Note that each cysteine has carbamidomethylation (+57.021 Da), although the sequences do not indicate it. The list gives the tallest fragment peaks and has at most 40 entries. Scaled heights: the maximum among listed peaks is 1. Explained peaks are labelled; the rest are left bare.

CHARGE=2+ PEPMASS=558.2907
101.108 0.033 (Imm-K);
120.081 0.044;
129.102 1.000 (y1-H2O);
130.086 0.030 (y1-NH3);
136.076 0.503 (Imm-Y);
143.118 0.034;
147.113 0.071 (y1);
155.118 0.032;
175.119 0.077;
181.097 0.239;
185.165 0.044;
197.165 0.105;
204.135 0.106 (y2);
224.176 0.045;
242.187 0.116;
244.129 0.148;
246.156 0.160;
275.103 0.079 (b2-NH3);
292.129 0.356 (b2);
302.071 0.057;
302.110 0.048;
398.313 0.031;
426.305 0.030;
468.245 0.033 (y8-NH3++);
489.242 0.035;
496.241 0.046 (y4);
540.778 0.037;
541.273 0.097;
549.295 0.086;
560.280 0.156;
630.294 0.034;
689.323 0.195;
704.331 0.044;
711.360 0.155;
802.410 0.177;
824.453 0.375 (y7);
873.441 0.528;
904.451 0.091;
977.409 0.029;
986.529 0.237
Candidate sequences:
1. YQLSKYEGK 0.99
Theoretical neutral mass: 1114.5659 Da
Protein: Glutathione peroxidase (BSQ49_01250, A0A3S6QLZ5)
Further peaks fit a co-eluting peptide: KLALEANEAR, charge 2, m/z 557.82; its peaks: y1 175.119 | b2 242.187 | y2 246.156 | b4 426.305 | y4 489.242 | y5 560.280 | y6 689.323 | y7 802.410 | y8 873.441 | y9 986.529

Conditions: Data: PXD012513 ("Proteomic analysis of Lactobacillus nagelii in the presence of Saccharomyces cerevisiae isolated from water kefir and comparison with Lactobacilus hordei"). Label-free proteomics of water kefir lactic acid bacteria (Lactobacillus nagelii and Lactobacillus hordei) grown alone or in co-culture with Saccharomyces cerevisiae, to predict metabolic exchange between bacteria and yeast. Cultures were grown in water kefir medium for 10 h in triplicate; this dataset holds a single-culture L. hordei run. Recorded for this sample: organism: Liquorilactobacillus hordei; strain: TMW 1.1822; material: whole culture cells; treatment: none (single culture); time: 10 hour; medium: water kefir medium. Proteolysis: trypsin. Run on Q Exactive HF, fragmented with HCD.